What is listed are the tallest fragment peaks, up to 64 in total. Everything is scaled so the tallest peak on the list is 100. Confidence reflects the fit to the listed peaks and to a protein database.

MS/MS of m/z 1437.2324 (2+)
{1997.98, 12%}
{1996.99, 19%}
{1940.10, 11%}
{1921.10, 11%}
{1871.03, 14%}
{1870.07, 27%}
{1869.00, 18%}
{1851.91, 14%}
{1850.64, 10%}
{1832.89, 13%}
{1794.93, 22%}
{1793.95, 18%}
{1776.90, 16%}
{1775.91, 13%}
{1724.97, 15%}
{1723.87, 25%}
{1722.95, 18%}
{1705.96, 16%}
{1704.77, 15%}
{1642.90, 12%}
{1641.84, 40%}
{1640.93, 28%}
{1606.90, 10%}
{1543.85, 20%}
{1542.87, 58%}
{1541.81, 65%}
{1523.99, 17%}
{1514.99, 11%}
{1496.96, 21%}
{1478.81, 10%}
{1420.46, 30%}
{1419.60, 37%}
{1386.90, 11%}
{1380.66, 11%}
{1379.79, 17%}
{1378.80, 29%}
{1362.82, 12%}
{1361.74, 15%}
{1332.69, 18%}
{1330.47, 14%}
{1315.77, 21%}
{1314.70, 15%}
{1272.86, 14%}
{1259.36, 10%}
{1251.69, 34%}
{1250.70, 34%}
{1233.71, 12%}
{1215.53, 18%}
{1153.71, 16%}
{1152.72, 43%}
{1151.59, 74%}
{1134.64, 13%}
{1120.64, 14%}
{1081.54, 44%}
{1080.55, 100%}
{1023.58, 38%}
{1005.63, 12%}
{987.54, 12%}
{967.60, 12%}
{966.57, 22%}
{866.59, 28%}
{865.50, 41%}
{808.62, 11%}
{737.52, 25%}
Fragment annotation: 737.52 (y7) | 808.62 (y8) | 865.50 (y9) | 966.57 (y10) | 1023.58 (y11) | 1080.55 (y12) | 1151.59 (y13) | 1250.70 (y14) | 1378.80 (y15) | 1541.81 (y16) | 1640.93 (y17) | 1869.00 (y19) | 1940.10 (y20) | 1996.99 (y21) | 1259.36 (y26²⁺) | 1330.47 (y28²⁺) | 1386.90 (y29²⁺) | 1005.63 (b11) | 1120.64 (b12) | 1233.71 (b13) | 1332.69 (b14) | 1722.95 (b17) | 1793.95 (b18) | 1134.64 (y13-NH3) | 1361.74 (y15-NH3) | 987.54 (b11-H2O) | 1314.70 (b14-H2O) | 1315.77 (b14-NH3) | 1478.81 (b15-NH3) | 1606.90 (b16-NH3) | 1775.91 (b18-H2O) | 1776.90 (b18-NH3) | 1832.89 (b19-H2O) | 866.59 (y9+i) | 967.60 (y10+i) | 1081.54 (y12+i) | 1152.72 (y13+i) | 1251.69 (y14+i) | 1362.82 (y15-NH3+i) | 1379.79 (y15+i) | 1542.87 (y16+i) | 1794.93 (b18+i) | 1997.98 (y21+i)
Sequence: TIAAAQYASGADIVYQVAGGTGAGVFSEAK, probable
Modifications: none
Formula: C127H197N33O43
Calculated mass: 2872.4243 Da
Matched intensity: 73%
Backbone bonds with an ion: 18 of 29
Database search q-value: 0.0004

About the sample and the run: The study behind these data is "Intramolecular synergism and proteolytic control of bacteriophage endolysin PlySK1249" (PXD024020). The study's record names Streptococcus agalactiae FSL S3-026 and Streptococcus dysgalactiae subsp. equisimilis SK1249. The proteins underwent trypsin digestion. Fragments were measured at unit resolution, so match them within 0.5 m/z.